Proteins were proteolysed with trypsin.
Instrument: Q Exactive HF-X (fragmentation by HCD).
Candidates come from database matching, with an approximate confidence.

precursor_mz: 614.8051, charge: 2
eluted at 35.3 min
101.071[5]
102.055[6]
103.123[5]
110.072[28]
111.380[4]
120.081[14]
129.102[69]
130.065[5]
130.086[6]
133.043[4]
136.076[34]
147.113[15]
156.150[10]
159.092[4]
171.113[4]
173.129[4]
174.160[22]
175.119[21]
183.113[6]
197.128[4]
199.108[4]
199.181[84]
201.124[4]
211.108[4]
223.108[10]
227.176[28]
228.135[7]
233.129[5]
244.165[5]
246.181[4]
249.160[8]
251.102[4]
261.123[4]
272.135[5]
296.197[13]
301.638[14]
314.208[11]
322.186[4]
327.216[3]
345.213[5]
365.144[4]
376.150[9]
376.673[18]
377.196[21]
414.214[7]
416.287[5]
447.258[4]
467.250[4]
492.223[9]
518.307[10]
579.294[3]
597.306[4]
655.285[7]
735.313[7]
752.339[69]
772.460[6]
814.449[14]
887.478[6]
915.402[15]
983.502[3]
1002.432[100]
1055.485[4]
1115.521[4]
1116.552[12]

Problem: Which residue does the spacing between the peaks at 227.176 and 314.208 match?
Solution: The match is serine (S): gap 87.032, residue mass 87.032.

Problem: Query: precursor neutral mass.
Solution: Evaluating 2 × (m/z − 1.00728) gives 1227.596 Da.

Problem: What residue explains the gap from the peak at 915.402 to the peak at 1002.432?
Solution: The spacing comes out at 87.030. That corresponds to serine (S), residue mass 87.032.

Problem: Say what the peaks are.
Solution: 175.119 (y1 +R) | 377.196 (y3 +MA) | 492.223 (y4 +D) | 655.285 (y5 +Y) | 752.339 (y6 +P) | 376.673 (y6^2+) | 915.402 (y7 +Y) | 1002.432 (y8 +S) | 1115.521 (y9 +I) | 227.176 (b2 +LI) | 314.208 (b3 +S) | 735.313 (y6-NH3) | 296.197 (b3-H2O) | 199.181 (a2) | 173.129 (int IS-CO) | 183.113 (int IS-H2O) | 201.124 (int IS) | 223.108 (int SY-CO) | 233.129 (int YP-CO) | 251.102 (int SY) | 261.123 (int YP) | 376.150 (int PYD) | 136.076 (Imm-Y)

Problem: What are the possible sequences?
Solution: LISYPYDMAR, probability 99%

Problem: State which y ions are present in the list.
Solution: y1, y3, y4, y5, y6, y7, y8 and y9.

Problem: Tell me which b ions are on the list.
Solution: b2 and b3.